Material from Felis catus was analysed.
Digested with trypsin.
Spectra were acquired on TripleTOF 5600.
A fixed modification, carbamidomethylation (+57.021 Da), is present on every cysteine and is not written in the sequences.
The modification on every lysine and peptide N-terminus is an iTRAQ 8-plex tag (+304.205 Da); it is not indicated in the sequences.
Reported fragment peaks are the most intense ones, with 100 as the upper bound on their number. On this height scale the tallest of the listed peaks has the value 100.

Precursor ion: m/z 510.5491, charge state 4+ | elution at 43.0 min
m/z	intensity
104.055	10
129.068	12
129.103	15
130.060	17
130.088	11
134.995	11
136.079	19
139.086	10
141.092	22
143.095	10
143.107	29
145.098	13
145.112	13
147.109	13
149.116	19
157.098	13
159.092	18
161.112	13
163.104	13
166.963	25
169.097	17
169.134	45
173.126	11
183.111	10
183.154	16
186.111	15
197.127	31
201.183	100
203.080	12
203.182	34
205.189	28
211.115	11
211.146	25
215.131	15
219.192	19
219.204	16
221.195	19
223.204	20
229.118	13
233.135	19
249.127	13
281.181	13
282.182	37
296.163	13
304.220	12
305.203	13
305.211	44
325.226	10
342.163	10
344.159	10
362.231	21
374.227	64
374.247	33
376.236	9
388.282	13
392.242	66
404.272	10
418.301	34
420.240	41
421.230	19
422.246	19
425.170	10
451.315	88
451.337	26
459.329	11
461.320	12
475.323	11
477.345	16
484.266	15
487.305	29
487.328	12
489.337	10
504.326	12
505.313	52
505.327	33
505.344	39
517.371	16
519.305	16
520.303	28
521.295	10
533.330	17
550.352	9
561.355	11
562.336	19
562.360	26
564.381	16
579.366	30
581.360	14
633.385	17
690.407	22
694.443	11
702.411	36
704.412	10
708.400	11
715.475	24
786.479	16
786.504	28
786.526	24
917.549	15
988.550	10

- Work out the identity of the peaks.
    451.315 y1
  579.366 y2
  392.242 b1
  505.327 b2
  715.475 b4
  786.504 b5
  917.549 b6
  562.360 y2-NH3
  690.407 y3-H2O
  487.328 b2-H2O
  104.055 M immonium
  305.211 intact tag

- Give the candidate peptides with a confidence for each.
  SIPLAMAPVFEQK
Reliability: 0.99

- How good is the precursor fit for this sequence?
  -3.6 ppm, based on a calculated m/z of 510.5509.

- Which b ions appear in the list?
  b1, b2, b4, b5 and b6.

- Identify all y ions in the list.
  y1 and y2.

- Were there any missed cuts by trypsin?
  None were missed.